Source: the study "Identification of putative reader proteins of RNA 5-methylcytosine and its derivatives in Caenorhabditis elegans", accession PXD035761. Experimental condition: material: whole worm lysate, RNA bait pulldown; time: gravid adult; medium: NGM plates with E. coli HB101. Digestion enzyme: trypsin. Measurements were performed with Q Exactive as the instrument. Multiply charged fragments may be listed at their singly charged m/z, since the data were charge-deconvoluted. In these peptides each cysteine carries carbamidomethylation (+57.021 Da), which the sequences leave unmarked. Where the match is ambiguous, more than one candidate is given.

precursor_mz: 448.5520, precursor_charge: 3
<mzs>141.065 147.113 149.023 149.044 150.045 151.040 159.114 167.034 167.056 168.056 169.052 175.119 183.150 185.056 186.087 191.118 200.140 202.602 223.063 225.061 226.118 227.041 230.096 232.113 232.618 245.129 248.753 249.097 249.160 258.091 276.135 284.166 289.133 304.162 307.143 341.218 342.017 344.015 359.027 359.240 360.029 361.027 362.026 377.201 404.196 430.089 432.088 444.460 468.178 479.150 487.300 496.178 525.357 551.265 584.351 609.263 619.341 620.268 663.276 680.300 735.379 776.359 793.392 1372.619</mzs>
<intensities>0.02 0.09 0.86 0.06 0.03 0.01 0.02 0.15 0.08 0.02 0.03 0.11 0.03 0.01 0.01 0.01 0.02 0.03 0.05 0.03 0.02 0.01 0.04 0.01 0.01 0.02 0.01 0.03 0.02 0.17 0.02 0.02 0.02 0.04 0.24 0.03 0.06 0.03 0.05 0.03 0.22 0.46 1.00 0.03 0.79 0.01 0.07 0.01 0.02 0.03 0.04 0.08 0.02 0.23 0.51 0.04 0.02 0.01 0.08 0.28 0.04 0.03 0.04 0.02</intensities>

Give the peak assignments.
y1: 147.113
y2: 307.143
y3: 404.196
y3²⁺: 202.602
y4: 551.265
y4²⁺: 276.135
y6: 735.379
b4: 496.178
b5: 609.263
b6: 680.300
b7: 793.392
y2-H2O: 289.133
b4-NH3: 479.150
b6-NH3: 663.276
b7-NH3: 776.359

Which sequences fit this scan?
DNEHLAIFPCK 99%